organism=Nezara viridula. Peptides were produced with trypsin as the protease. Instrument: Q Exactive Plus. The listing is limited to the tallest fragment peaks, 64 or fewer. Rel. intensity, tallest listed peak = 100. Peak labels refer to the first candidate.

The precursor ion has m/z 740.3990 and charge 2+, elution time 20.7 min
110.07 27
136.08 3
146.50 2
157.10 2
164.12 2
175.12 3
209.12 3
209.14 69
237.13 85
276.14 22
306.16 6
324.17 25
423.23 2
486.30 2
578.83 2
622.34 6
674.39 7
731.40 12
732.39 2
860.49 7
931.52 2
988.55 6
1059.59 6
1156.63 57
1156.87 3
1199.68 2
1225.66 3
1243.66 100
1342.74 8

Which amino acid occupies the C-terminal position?
R (arginine).

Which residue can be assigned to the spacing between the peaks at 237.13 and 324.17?
The spacing comes out at 87.04. That corresponds to serine (S), residue mass 87.03.

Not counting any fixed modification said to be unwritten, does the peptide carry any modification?
The answer is no.

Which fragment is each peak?
175.12 y1, 486.30 y4, 674.39 y6, 860.49 y8, 931.52 y9, 988.55 y10, 1059.59 y11, 1156.63 y12, 578.83 y12^2+, 1243.66 y13, 622.34 y13^2+, 1342.74 y14, 237.13 b2, 324.17 b3, 1225.66 y13-H2O, 306.16 b3-H2O, 209.14 a2, 731.40 p-H2O^2+, 110.07 imm(H)

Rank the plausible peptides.
HVSPAGASVSTPLTR (0.99)